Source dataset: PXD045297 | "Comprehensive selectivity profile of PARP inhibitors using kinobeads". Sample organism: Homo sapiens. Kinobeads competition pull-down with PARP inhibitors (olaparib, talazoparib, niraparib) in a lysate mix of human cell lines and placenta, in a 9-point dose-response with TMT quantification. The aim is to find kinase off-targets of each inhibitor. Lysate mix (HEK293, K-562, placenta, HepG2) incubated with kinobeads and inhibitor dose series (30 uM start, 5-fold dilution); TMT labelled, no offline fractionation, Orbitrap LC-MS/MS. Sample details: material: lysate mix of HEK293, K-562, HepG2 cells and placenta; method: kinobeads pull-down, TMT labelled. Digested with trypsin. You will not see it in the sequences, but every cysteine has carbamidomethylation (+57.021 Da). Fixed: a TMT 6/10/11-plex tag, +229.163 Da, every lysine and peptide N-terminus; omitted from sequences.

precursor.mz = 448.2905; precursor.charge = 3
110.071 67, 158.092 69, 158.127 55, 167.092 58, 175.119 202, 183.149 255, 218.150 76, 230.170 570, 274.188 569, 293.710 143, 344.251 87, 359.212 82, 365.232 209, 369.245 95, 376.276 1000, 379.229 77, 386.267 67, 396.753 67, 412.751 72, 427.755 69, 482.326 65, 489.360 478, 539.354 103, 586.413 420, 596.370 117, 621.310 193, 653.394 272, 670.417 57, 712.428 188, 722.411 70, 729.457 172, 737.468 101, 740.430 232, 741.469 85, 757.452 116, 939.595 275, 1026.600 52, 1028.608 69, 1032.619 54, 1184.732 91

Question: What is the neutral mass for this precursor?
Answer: 1341.850 Da, the result of (m/z minus 1.00728) times 3.

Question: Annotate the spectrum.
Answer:
- y1+, 376.276
- whole tag, 230.170
- y2+, 489.360
- y3+, 586.413
- b5-NH3+, 653.394
- b6-NH3+, 740.430
- a6+, 729.457
- y3++, 293.710
- b4-NH3+, 596.370
- b6+, 757.452
- b3-NH3+, 539.354
- b6++, 379.229
- b7++, 427.755
- b1+, 386.267
- b2-NH3+, 482.326
- b5+, 670.417

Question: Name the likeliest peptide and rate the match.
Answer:
  RIGGGSPIK - 0.99

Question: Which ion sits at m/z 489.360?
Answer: The ion at m/z 489.360 is y2+, corresponding to the last 2 residues (IK), charge 1+.